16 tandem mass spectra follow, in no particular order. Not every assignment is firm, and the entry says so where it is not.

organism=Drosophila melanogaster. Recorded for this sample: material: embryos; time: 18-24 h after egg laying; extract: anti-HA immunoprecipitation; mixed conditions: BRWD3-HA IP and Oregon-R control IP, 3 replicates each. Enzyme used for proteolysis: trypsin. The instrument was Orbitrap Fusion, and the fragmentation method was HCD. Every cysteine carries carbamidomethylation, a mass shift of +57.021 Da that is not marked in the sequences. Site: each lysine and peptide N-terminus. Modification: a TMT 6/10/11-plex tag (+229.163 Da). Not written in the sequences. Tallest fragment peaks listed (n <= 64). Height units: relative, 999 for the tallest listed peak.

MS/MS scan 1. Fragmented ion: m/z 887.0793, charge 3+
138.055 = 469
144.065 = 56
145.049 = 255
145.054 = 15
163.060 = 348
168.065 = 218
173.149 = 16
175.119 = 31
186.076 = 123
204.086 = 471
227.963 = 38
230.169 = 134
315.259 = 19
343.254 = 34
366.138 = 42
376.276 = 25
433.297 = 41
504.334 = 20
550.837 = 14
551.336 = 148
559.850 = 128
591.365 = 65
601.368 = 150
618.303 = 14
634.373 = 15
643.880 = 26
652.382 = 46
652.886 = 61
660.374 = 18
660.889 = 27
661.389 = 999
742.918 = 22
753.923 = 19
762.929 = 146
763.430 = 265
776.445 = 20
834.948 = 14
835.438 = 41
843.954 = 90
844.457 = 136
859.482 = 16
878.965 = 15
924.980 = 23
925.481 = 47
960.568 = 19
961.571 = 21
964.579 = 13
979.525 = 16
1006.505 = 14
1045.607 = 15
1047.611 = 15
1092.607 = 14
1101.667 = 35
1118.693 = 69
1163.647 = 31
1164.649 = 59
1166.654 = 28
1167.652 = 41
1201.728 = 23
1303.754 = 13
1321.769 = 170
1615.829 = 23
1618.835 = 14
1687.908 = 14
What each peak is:
ion	m/z
HexNAc fragment	138.055
HexNAc fragment	144.065
HexNAc-2H2O	168.065
HexNAc-H2O	186.076
HexNAc	204.086
whole tag	230.169
a1+	315.259
b1+	343.254
HexHexNAc	366.138
y1+	376.276
y2+	433.297
y3+	504.334
Y0++	559.850
y4+	591.365
Y1++	661.389
Y2++	762.929
Y2++ isotope	763.430
y6+	776.445
Y3++	843.954
Y3++ isotope	844.457
Y4++	924.980
Y4++ isotope	925.481
Y0+	1118.693
Y1+	1321.769
Proposed sequence: LN[Glycan:HexNAc2Hex7]ASAGK (0.90)
Modifications: an N-glycan of composition HexNAc2Hex7 on N2; Share of listed intensity explained: 68%; Observed mass: 2658.216 Da

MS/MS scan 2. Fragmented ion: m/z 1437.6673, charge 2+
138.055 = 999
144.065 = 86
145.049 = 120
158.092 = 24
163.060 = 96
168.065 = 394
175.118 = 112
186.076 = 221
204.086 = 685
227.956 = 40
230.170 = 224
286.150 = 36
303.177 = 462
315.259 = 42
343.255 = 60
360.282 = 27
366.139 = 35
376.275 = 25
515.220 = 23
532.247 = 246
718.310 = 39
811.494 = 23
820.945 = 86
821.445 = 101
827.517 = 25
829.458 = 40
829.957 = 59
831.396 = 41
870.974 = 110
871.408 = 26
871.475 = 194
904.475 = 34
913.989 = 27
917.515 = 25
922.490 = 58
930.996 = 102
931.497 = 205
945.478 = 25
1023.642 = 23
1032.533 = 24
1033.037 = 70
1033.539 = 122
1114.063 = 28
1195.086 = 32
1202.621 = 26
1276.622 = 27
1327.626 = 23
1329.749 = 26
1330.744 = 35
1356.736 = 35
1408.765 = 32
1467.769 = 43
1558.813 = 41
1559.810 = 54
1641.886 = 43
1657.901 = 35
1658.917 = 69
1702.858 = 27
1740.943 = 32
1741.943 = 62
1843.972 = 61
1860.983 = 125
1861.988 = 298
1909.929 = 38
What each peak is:
ion	m/z
HexNAc fragment	138.055
HexNAc fragment	144.065
y1-NH3+	158.092
HexNAc-2H2O	168.065
y1+	175.118
HexNAc-H2O	186.076
HexNAc	204.086
whole tag	230.170
y2-NH3+	286.150
y2+	303.177
a1+	315.259
b1+	343.255
HexHexNAc	366.139
y4-NH3+	515.220
y4+	532.247
y6+	718.310
b6+	827.517
Y0++	829.458
Y0++ isotope	829.957
y7+	831.396
Y1++	930.996
Y1++ isotope	931.497
Y2++	1032.533
Y0+	1657.901
Y0+ isotope	1658.917
Y1+	1860.983
Proposed sequence: IN[Glycan:HexNAc2Hex5]GSLIIADNDQR (0.90)
Modifications: an N-glycan of composition HexNAc2Hex5 on N2; Share of listed intensity explained: 67%; Observed mass: 2873.320 Da

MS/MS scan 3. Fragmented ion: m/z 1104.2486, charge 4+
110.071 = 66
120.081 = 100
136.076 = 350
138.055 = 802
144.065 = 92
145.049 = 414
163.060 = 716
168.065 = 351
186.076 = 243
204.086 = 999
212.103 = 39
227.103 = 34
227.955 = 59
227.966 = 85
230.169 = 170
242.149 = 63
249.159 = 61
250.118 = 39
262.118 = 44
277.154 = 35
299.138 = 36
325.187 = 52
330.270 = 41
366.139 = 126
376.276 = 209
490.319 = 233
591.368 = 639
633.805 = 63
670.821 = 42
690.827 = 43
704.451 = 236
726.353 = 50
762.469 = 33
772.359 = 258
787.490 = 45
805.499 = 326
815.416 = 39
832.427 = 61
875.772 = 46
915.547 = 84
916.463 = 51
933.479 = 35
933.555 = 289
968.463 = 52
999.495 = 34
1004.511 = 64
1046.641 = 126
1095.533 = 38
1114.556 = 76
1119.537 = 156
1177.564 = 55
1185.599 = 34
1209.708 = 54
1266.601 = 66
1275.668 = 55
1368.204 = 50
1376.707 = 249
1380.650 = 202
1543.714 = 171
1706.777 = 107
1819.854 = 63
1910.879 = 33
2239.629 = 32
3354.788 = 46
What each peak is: no ion series assigned
Proposed sequence: unknown
Observed mass: 4412.965 Da

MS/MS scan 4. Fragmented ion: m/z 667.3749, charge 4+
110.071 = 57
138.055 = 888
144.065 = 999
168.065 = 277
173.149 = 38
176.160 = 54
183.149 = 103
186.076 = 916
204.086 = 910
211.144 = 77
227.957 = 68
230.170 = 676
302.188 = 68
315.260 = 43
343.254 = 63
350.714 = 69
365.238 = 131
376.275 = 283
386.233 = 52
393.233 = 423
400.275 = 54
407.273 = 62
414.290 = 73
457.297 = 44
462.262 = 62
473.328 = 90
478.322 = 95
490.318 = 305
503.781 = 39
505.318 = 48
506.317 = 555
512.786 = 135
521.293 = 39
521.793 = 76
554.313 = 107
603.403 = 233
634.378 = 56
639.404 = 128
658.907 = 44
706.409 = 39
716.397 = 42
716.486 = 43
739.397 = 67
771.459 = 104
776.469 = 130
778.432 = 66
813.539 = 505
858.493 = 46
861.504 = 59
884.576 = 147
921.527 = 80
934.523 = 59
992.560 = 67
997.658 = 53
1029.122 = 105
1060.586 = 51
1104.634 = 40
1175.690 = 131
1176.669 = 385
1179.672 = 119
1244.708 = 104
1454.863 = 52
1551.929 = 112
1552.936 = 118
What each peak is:
ion	m/z
HexNAc fragment	138.055
HexNAc fragment	144.065
HexNAc-2H2O	168.065
int(LP-CO)	183.149
HexNAc-H2O	186.076
HexNAc	204.086
int(LP)	211.144
whole tag	230.170
a1+	365.238
y1+	376.275
b1+	393.233
y5++	407.273
a2+	478.322
y2+	490.318
b2+	506.317
y3+	603.403
y4+	716.486
b5+	771.459
y13++	776.469
y5+	813.539
b6+	858.493
y6+	884.576
y7+	997.658
Y0++	1029.122
b8+	1060.586
b10+	1244.708
y13+	1551.929
y13+ isotope	1552.936
Proposed sequence: YLPPASTTLAPIINK and O-linked sugar of composition HexNAc3 (+609.238 Da), position not fixed by the fragments (0.90)
Observed mass: 2665.470 Da

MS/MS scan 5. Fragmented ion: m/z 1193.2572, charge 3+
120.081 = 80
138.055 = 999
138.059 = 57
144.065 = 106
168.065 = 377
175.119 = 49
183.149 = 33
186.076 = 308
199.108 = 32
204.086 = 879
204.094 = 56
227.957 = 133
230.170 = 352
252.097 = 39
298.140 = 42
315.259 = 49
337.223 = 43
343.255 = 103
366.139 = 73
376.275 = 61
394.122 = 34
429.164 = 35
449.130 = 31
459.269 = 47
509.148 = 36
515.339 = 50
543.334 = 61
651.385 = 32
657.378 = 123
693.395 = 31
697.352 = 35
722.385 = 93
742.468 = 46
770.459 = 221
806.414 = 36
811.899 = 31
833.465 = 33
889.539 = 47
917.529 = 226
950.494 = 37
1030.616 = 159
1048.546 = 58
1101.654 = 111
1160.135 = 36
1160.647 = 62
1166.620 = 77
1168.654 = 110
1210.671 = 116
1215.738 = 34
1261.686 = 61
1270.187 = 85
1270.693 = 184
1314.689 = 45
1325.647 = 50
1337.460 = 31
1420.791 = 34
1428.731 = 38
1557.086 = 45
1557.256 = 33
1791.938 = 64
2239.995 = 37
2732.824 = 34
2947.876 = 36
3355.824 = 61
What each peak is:
ion	m/z
imm F	120.081
HexNAc fragment	138.055
HexNAc fragment	144.065
HexNAc-2H2O	168.065
HexNAc-H2O	186.076
HexNAc	204.086
whole tag	230.170
a1+	315.259
b1+	343.255
HexHexNAc	366.139
y1+	376.275
a3+	515.339
b3+	543.334
b4+	657.378
a5+	742.468
b5+	770.459
a6+	889.539
b6+	917.529
b7+	1030.616
b8+	1101.654
Y0++	1168.654
Y1++	1270.187
Y1++ isotope	1270.693
Proposed sequence: LAENLFIALNNFQENK with an N-glycan of about 1241 Da, composition not settled (0.90)
Observed mass: 3576.750 Da

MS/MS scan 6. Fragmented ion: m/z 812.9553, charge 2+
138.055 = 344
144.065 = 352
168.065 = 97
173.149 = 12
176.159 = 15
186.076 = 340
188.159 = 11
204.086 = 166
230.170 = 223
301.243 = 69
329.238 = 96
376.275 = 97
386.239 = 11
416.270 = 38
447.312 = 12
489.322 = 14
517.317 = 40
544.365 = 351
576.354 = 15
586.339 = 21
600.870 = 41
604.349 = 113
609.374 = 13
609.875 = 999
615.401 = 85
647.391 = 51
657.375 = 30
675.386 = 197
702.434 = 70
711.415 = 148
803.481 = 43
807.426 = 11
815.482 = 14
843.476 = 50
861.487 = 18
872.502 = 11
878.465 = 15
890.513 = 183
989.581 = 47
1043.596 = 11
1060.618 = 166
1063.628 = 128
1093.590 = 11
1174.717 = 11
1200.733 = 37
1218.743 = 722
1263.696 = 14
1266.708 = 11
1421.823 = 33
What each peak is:
ion	m/z
HexNAc fragment	138.055
HexNAc fragment	144.065
HexNAc-2H2O	168.065
HexNAc-H2O	186.076
HexNAc	204.086
whole tag	230.170
a1+	301.243
b1+	329.238
y1+	376.275
b2+	416.270
y2+	447.312
a3+	489.322
b3+	517.317
y3+	544.365
a4+	576.354
b4-H2O+	586.339
b4+	604.349
Y0++	609.875
y4+	615.401
a5+	647.391
b5-H2O+	657.375
b5+	675.386
y5+	702.434
Y1++	711.415
y6+	803.481
a7+	815.482
b7+	843.476
y7-H2O+	872.502
y7+	890.513
Y0+	1218.743
Y1+	1421.823
Proposed sequence: VSTSAPAK with O-linked sugar of composition HexNAc2 (+406.159 Da); the site is not settled (0.90)
Observed mass: 1623.896 Da

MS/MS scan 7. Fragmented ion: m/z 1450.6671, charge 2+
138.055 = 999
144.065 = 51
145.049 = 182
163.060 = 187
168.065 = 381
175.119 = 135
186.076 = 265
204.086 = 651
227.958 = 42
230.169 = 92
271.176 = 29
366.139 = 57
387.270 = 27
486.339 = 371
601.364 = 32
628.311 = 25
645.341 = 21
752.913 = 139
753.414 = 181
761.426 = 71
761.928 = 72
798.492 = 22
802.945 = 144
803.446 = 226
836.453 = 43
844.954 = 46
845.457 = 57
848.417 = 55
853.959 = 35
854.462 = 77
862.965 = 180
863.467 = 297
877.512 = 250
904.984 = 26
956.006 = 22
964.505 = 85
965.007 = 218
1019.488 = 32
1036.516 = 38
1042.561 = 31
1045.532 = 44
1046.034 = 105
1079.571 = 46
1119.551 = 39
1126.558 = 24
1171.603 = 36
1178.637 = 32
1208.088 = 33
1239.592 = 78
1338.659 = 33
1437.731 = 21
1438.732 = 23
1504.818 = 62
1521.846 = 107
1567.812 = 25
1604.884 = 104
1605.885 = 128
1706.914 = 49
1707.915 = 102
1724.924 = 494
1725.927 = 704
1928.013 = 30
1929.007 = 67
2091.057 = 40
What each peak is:
ion	m/z
HexNAc fragment	138.055
HexNAc fragment	144.065
HexNAc-2H2O	168.065
y1+	175.119
HexNAc-H2O	186.076
HexNAc	204.086
whole tag	230.169
y2-NH3+	271.176
HexHexNAc	366.139
y3+	387.270
y4+	486.339
y5+	601.364
b4-NH3+	628.311
b4+	645.341
Y0++	761.426
Y0++ isotope	761.928
Y1++	862.965
Y1++ isotope	863.467
y7+	877.512
Y2++	964.505
b7-NH3+	1019.488
b7+	1036.516
Y3++	1045.532
Y3++ isotope	1046.034
y9+	1079.571
Y4++	1126.558
y10+	1178.637
Y0+	1521.846
Y1+	1724.924
Y1+ isotope	1725.927
Y2+	1928.013
Y2+ isotope	1929.007
Proposed sequence: N[Glycan:HexNAc2Hex6]VSDYIDVVLR (0.90)
Modifications: an N-glycan of composition HexNAc2Hex6 on N1; Share of listed intensity explained: 70%; Observed mass: 2899.320 Da

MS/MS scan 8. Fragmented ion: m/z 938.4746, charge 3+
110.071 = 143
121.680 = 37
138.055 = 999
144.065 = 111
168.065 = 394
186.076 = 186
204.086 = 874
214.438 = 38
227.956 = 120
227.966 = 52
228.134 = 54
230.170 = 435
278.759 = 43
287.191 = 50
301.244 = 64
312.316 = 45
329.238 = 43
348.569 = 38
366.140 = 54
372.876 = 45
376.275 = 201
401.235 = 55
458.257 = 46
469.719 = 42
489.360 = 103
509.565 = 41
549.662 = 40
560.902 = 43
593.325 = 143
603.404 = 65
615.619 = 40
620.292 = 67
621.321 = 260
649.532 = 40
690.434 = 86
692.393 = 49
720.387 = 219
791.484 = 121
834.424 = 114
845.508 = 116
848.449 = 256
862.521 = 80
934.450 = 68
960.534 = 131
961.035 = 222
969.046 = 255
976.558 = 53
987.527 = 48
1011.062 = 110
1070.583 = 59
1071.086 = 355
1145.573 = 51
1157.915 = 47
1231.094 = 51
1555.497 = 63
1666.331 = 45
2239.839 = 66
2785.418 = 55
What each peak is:
ion	m/z
HexNAc fragment	138.055
HexNAc fragment	144.065
HexNAc-2H2O	168.065
HexNAc-H2O	186.076
HexNAc	204.086
int(VQ)	228.134
whole tag	230.170
b1+	287.191
HexHexNAc	366.140
y1+	376.275
b2+	401.235
b3+	458.257
y2+	489.360
a4+	593.325
y3+	603.404
b4+	621.321
y4+	690.434
a5+	692.393
b5+	720.387
y5+	791.484
b6+	848.449
y6+	862.521
Y0++	969.046
y7+	976.558
Y1++	1070.583
Proposed sequence: GNGYVQLNATSNLK with an N-glycan of about 876 Da, composition not settled (0.90)
Observed mass: 2812.402 Da

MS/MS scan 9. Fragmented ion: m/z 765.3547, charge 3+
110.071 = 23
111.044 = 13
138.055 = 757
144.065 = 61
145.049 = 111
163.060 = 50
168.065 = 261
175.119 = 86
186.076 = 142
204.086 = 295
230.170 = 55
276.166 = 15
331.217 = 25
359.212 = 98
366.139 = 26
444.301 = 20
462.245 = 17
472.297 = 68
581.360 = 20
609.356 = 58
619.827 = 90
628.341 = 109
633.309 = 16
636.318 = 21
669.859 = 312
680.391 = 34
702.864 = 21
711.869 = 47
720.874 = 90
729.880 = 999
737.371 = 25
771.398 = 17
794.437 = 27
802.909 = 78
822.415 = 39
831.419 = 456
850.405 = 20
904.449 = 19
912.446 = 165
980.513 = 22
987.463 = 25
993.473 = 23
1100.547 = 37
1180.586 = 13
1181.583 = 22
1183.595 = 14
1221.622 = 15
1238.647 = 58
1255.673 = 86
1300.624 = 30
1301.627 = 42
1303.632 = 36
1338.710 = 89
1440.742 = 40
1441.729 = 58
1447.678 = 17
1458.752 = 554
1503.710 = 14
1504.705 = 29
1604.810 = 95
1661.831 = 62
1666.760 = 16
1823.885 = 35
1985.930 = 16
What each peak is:
ion	m/z
imm H	110.071
HexNAc fragment	138.055
HexNAc fragment	144.065
HexNAc-2H2O	168.065
y1+	175.119
HexNAc-H2O	186.076
HexNAc	204.086
whole tag	230.170
y2+	276.166
a1+	331.217
b1+	359.212
HexHexNAc	366.139
a2+	444.301
y3+	462.245
b2+	472.297
a3+	581.360
b3+	609.356
Y0++	628.341
b4+	680.391
Y1++	729.880
b5+	794.437
Y1+Fuc++	802.909
Y2++	831.419
Y2+Fuc++	904.449
Y3++	912.446
b6+	980.513
Y4++	993.473
Y0+	1255.673
Y1+	1458.752
Y1+Fuc+	1604.810
Y2+	1661.831
Y3+	1823.885
Y4+	1985.930
Proposed sequence: ELHAN[Glycan:HexNAc2Hex3Fuc1]WTR (0.90)
Modifications: an N-glycan of composition HexNAc2Hex3Fuc1 on N5; Share of listed intensity explained: 77%; Observed mass: 2293.042 Da

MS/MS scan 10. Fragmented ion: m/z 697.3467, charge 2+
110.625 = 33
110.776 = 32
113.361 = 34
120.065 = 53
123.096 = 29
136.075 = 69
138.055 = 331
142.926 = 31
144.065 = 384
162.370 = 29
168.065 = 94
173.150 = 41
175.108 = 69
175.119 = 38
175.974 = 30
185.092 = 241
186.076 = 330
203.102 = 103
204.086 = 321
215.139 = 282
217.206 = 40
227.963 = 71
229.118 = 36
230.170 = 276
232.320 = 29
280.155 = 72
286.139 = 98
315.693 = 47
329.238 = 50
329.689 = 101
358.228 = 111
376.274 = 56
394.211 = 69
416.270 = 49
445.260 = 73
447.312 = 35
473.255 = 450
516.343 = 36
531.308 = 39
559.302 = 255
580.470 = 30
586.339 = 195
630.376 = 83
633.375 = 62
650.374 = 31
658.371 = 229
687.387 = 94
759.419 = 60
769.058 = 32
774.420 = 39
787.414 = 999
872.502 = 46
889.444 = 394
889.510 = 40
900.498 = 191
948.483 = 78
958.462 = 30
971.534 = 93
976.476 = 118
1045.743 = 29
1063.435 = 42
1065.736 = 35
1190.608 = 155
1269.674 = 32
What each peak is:
ion	m/z
HexNAc fragment	138.055
HexNAc fragment	144.065
HexNAc-2H2O	168.065
int(SP)	185.092
HexNAc-H2O	186.076
HexNAc	204.086
y2+	215.139
int(DI)	229.118
whole tag	230.170
b1+	358.228
a2+	445.260
b2+	473.255
b3+	586.339
b4+	687.387
b5+	774.420
b6+	889.444
a7+	948.483
b7-H2O+	958.462
b7+	976.476
Y0+	1190.608
Proposed sequence: QDITSDSPV and O-linked sugar of composition HexNAc1 (+203.079 Da), position not fixed by the fragments (0.90)
Observed mass: 1392.679 Da

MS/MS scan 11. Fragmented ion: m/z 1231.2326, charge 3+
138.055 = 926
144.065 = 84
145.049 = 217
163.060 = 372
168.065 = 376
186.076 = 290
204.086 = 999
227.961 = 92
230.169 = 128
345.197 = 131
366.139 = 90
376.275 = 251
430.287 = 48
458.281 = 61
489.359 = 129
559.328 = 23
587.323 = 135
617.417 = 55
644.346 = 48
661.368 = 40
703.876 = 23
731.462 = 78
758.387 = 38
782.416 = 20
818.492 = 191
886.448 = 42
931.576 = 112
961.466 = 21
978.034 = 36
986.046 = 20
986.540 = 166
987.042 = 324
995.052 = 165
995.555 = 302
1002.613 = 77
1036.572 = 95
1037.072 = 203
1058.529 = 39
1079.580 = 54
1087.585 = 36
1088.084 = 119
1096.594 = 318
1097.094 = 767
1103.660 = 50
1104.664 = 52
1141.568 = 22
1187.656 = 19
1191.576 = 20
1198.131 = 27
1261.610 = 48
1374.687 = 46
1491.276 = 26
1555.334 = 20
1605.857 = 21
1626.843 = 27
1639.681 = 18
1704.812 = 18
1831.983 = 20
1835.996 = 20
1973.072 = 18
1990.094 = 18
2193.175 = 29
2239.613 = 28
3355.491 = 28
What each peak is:
ion	m/z
HexNAc fragment	138.055
HexNAc fragment	144.065
HexNAc-2H2O	168.065
HexNAc-H2O	186.076
HexNAc	204.086
whole tag	230.169
b1+	345.197
HexHexNAc	366.139
y1+	376.275
a2+	430.287
b2+	458.281
y2+	489.359
a3+	559.328
b3+	587.323
y3+	617.417
b4+	644.346
y4+	731.462
b5+	758.387
y5+	818.492
b6+	886.448
y6+	931.576
Y0++	995.052
Y0++ isotope	995.555
y7+	1002.613
b8+	1058.529
Y1++	1096.594
Y1++ isotope	1097.094
y8+	1103.660
y8+ isotope	1104.664
Y2++	1198.131
Proposed sequence: DIEGN[Glycan:HexNAc2Hex8]QTALSNQLK (0.90)
Modifications: an N-glycan of composition HexNAc2Hex8 on N5; Share of listed intensity explained: 73%; Observed mass: 3690.676 Da

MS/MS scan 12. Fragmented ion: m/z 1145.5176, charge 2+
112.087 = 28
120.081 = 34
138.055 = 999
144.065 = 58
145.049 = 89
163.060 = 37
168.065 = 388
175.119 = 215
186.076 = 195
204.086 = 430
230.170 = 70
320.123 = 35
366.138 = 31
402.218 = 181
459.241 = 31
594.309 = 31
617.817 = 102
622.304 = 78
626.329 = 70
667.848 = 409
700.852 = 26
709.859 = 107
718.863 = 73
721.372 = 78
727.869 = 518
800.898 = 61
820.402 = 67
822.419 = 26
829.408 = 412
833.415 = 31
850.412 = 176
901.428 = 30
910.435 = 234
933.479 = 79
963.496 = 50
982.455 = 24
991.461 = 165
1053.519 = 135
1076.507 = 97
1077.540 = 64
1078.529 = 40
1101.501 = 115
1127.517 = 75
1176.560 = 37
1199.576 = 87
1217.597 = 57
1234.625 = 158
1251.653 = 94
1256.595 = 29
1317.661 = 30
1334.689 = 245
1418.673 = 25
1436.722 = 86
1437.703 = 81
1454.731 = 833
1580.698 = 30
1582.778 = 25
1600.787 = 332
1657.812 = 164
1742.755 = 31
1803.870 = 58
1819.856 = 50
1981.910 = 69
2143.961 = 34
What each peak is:
ion	m/z
imm R-NH3	112.087
HexNAc fragment	138.055
HexNAc fragment	144.065
HexNAc-2H2O	168.065
y1+	175.119
HexNAc-H2O	186.076
HexNAc	204.086
whole tag	230.170
HexHexNAc	366.138
b2+	402.218
b3+	459.241
a4+	594.309
b4+	622.304
Y0++	626.329
b5+	721.372
Y1++	727.869
Y1+Fuc++	800.898
a6+	822.419
Y2++	829.408
y7-NH3+	833.415
b6+	850.412
Y3++	910.435
b7+	963.496
Y4++	991.461
b8+	1077.540
Y0+	1251.653
Y1+	1454.731
Y1+Fuc+	1600.787
Y2+	1657.812
Y2+Fuc+	1803.870
Y3+	1819.856
Y4+	1981.910
Y5+	2143.961
Proposed sequence: GDGYVELN[Glycan:HexNAc2Hex3Fuc1]R (0.90)
Modifications: an N-glycan of composition HexNAc2Hex3Fuc1 on N8; Share of listed intensity explained: 71%; Observed mass: 2289.021 Da

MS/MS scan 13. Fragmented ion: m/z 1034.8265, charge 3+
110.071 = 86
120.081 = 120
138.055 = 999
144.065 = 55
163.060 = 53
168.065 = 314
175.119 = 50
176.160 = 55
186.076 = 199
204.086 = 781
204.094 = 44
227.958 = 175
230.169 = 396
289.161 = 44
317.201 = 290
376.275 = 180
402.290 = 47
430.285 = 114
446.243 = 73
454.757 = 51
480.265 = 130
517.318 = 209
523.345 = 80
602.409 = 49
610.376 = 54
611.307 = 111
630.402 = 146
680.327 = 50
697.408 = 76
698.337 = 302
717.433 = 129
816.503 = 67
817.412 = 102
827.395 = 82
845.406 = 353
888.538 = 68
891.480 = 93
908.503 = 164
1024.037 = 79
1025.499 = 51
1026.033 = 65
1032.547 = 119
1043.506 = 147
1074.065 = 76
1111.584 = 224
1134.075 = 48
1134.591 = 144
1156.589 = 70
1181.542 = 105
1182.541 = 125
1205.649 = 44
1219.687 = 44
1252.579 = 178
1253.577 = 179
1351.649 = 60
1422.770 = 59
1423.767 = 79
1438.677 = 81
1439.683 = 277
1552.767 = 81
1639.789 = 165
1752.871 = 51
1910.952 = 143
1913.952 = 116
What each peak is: no ion series assigned
Proposed sequence: unidentified
Observed mass: 3101.458 Da

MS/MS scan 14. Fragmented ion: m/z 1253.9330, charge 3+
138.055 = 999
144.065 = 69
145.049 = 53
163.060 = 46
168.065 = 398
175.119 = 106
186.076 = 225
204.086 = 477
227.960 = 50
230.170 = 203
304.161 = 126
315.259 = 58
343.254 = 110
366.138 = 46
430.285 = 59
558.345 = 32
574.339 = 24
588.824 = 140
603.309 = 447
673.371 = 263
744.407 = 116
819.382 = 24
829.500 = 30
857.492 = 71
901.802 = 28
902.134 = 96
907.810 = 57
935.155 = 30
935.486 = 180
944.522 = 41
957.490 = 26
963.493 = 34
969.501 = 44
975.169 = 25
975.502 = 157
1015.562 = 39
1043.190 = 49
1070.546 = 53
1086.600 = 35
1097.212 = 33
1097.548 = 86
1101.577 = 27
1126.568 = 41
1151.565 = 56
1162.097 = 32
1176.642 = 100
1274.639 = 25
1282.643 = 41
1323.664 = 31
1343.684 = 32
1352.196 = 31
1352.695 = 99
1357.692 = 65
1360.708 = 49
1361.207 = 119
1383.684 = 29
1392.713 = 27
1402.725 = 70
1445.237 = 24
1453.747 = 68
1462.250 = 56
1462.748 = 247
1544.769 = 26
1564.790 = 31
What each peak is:
ion	m/z
HexNAc fragment	138.055
HexNAc fragment	144.065
HexNAc-2H2O	168.065
y1+	175.119
HexNAc-H2O	186.076
HexNAc	204.086
whole tag	230.170
y2+	304.161
a1+	315.259
b1+	343.254
HexHexNAc	366.138
b2+	430.285
b3+	558.345
int(TDK)	574.339
y8++	588.824
y5+	603.309
b4+	673.371
b5+	744.407
y7+	819.382
a6+	829.500
b6+	857.492
b7+	944.522
Y1+++	975.169
b8+	1015.562
b9+	1086.600
y8+	1176.642
y9-NH3+	1274.639
Y0++	1360.708
Y0++ isotope	1361.207
y10+	1392.713
Y1++	1462.250
b14+	1544.769
Proposed sequence: LSQDAISAAGNATDKTDGIEER, glycosylated (about 1038 Da of glycan, composition uncertain), taking the precursor as the M+1 isotope peak (0.90)
Observed mass: 3758.777 Da

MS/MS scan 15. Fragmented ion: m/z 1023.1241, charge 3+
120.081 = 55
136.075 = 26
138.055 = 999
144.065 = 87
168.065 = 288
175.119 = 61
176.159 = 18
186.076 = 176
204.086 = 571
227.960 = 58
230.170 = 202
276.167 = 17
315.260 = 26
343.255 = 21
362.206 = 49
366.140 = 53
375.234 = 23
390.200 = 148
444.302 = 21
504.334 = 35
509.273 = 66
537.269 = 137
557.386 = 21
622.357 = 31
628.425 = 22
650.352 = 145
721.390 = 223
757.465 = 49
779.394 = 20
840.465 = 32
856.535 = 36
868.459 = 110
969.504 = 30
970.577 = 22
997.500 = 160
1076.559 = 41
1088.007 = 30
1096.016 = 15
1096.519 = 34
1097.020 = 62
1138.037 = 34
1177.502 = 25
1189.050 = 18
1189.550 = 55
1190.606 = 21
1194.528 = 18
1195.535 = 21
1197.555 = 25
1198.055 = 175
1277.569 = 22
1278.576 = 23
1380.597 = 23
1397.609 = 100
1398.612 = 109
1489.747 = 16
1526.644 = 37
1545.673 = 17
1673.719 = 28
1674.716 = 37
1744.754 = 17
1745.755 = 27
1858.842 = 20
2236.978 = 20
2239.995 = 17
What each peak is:
ion	m/z
imm F	120.081
imm Y	136.075
HexNAc fragment	138.055
HexNAc fragment	144.065
HexNAc-2H2O	168.065
y1+	175.119
HexNAc-H2O	186.076
HexNAc	204.086
whole tag	230.170
y2+	276.167
a1+	362.206
HexHexNAc	366.140
y3+	375.234
b1+	390.200
a2+	509.273
b2+	537.269
a3+	622.357
b3+	650.352
b4+	721.390
a5+	840.465
b5+	868.459
a6+	969.504
b6+	997.500
Y0++	1096.016
Y0++ isotope	1096.519
Y0++ 2nd isotope	1097.020
y10-NH3+	1177.502
y10+	1194.528
y10+ isotope	1195.535
Y1++	1197.555
Proposed sequence: CFLAFEPGNCYNNVTR carrying about 876 Da of N-glycan of unsettled composition (0.90)
Observed mass: 3066.350 Da

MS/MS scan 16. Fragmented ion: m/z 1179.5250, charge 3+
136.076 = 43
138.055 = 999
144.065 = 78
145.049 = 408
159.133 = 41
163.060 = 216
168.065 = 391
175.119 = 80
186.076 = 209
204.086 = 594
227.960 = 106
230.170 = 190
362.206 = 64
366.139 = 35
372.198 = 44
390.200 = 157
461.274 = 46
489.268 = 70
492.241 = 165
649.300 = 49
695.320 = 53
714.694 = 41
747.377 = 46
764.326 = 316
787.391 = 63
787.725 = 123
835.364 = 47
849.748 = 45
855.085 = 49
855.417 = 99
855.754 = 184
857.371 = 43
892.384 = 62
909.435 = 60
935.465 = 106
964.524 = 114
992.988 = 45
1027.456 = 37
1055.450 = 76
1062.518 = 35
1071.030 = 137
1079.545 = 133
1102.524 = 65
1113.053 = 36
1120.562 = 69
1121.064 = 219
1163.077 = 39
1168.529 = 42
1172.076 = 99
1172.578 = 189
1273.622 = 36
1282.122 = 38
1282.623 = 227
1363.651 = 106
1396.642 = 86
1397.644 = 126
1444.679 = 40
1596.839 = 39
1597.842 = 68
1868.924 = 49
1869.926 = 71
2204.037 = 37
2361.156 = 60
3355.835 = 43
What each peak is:
ion	m/z
imm Y	136.076
HexNAc fragment	138.055
HexNAc fragment	144.065
HexNAc-2H2O	168.065
y1+	175.119
HexNAc-H2O	186.076
HexNAc	204.086
whole tag	230.170
a1+	362.206
HexHexNAc	366.139
b1+	390.200
a2+	461.274
b2+	489.268
b3+	649.300
b4+	764.326
Y1+++	787.391
Y1+++ isotope	787.725
b5+	835.364
Y2+++	855.085
Y2+++ isotope	855.417
Y2+++ 2nd isotope	855.754
b6+	892.384
a7+	1027.456
b7+	1055.450
b8+	1168.529
Y2++	1282.122
Y2++ isotope	1282.623
b10+	1396.642
b10+ isotope	1397.644
b12+	1868.924
b12+ isotope	1869.926
Proposed sequence: CVCDAGYLLDKDN[Glycan:HexNAc2Hex6]R isolated at M+1 (0.90)
Modifications: an N-glycan of composition HexNAc2Hex6 on N13; Share of listed intensity explained: 61%; Observed mass: 3535.553 Da (M+1 peak)